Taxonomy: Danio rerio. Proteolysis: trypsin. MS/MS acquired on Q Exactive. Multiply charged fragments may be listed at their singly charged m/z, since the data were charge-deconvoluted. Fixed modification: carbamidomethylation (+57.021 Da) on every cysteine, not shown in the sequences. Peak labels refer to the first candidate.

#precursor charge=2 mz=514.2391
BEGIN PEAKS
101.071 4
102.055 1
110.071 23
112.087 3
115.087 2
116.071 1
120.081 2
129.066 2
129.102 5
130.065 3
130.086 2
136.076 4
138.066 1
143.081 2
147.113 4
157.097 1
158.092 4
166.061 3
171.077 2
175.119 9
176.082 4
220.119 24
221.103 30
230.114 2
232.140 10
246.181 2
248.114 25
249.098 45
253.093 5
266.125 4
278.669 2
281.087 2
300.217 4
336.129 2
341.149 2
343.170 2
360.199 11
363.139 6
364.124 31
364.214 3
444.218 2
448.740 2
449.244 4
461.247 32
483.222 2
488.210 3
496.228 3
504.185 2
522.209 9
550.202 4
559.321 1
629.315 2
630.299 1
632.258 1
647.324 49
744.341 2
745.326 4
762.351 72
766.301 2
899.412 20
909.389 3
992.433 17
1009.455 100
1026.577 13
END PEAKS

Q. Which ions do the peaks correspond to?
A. [(175.119, "y1 +R"), (232.140, "y2 +G"), (360.199, "y3 +Q"), (461.247, "y4 +T"), (647.324, "y5 +W"), (762.351, "y6 +D"), (899.412, "y7 +H"), (266.125, "b2 +QH"), (158.092, "y1-NH3"), (343.170, "y3-NH3"), (444.218, "y4-NH3"), (629.315, "y5-H2O"), (630.299, "y5-NH3"), (744.341, "y6-H2O"), (745.326, "y6-NH3"), (248.114, "b2-H2O"), (249.098, "b2-NH3"), (363.139, "b3-H2O"), (364.124, "b3-NH3"), (550.202, "b4-NH3"), (101.071, "a1"), (230.114, "TQ internal"), (253.093, "HD internal"), (110.071, "immonium H"), (112.087, "immonium R-NH3")]

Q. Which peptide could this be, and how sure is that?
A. QHDWTQGR (99%)

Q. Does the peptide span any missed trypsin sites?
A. No, none.

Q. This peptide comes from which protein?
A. Large ribosomal subunit protein uL22 (rpl17, Q7T1K0), residues 75 to 82.

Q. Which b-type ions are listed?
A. b2.

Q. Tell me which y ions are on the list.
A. y1, y2, y3, y4, y5, y6 and y7.